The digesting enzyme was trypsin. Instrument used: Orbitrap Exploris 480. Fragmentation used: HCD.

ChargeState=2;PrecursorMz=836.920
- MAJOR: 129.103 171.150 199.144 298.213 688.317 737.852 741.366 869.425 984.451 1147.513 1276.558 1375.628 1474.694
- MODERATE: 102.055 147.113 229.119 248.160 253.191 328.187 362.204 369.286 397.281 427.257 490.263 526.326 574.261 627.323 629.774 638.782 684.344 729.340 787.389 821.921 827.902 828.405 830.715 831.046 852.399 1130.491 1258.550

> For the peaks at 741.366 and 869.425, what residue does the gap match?
A difference of 128.059 is observed; it matches glutamine (Q), residue mass 128.059.

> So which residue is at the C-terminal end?
The residue is lysine (K).

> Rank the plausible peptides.
VVVVEYDQGGHQNTK [99%]

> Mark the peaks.
102.055: imm E; 129.103: y1-18; 147.113: y1; 171.150: a2; 199.144: b2; 229.119: internal-VE; 248.160: y2; 298.213: b3; 328.187: internal-VVE; 362.204: y3; 369.286: a4; 397.281: b4; 427.257: internal-VVVE; 490.263: y4; 526.326: b5; 574.261: y10(2+); 627.323: y5; 629.774: y11-18(2+); 638.782: y11(2+); 684.344: y6; 688.317: y12(2+); 729.340: y13-17(2+); 737.852: y13(2+); 741.366: y7; 787.389: y14(2+); 828.405: precursor-17(2+); 852.399: y8-17; 869.425: y8; 984.451: y9; 1130.491: y10-17; 1147.513: y10; 1258.550: y11-18; 1276.558: y11; 1375.628: y12; 1474.694: y13

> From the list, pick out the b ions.
b2, b3, b4 and b5.